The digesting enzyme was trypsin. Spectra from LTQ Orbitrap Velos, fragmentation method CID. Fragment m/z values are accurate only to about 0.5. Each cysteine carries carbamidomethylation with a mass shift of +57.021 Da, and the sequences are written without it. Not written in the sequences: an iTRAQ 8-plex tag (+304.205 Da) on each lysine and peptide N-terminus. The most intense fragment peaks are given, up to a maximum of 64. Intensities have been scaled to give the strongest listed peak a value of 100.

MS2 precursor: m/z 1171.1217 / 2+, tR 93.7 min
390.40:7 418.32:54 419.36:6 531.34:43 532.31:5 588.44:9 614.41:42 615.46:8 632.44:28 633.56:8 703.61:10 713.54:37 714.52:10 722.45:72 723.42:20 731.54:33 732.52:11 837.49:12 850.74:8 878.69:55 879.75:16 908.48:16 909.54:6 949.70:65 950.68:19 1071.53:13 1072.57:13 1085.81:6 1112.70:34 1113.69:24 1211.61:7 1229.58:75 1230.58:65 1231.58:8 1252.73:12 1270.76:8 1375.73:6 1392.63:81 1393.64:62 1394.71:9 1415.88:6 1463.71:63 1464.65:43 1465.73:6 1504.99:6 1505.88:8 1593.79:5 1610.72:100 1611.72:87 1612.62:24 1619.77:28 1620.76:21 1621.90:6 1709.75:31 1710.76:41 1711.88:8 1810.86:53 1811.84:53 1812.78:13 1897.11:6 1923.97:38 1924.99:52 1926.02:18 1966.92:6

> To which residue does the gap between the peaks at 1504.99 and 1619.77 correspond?
Subtraction gives 114.78, which matches the residue mass of aspartate (D) (115.03).

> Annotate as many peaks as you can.
| m/z | ion |
|---|---|
| 722.45 | y6+ |
| 837.49 | y7+ |
| 908.48 | y8+ |
| 1071.53 | y9+ |
| 1229.58 | y11+ |
| 1392.63 | y12+ |
| 1463.71 | y13+ |
| 1610.72 | y14+ |
| 1709.75 | y15+ |
| 1810.86 | y16+ |
| 1923.97 | y17+ |
| 418.32 | b1+ |
| 531.34 | b2+ |
| 632.44 | b3+ |
| 731.54 | b4+ |
| 878.69 | b5+ |
| 949.70 | b6+ |
| 1112.70 | b7+ |
| 1270.76 | b9+ |
| 1504.99 | b11+ |
| 1619.77 | b12+ |
| 1966.92 | b15+ |
| 1211.61 | y11-H2O+ |
| 1375.73 | y12-NH3+ |
| 1593.79 | y14-NH3+ |
| 614.41 | b3-H2O+ |
| 713.54 | b4-H2O+ |
| 1252.73 | b9-H2O+ |
| 1415.88 | b10-H2O+ |
| 390.40 | a1+ |
| 703.61 | a4+ |
| 850.74 | a5+ |
| 419.36 | b1+ isotope |
| 532.31 | b2+ isotope |
| 615.46 | b3-H2O+ isotope |
| 633.56 | b3+ isotope |
| 714.52 | b4-H2O+ isotope |
| 723.42 | y6+ isotope |
| 879.75 | b5+ isotope |
| 909.54 | y8+ isotope |
| 950.68 | b6+ isotope |
| 1113.69 | b7+ isotope |
| 1230.58 | y11+ isotope |
| 1393.64 | y12+ isotope |
| 1464.65 | y13+ isotope |
| 1611.72 | y14+ isotope |
| 1620.76 | b12+ isotope |
| 1811.84 | y16+ isotope |
| 1924.99 | y17+ isotope |

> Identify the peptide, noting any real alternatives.
LLTVFAYGTYADYLAEAR 99%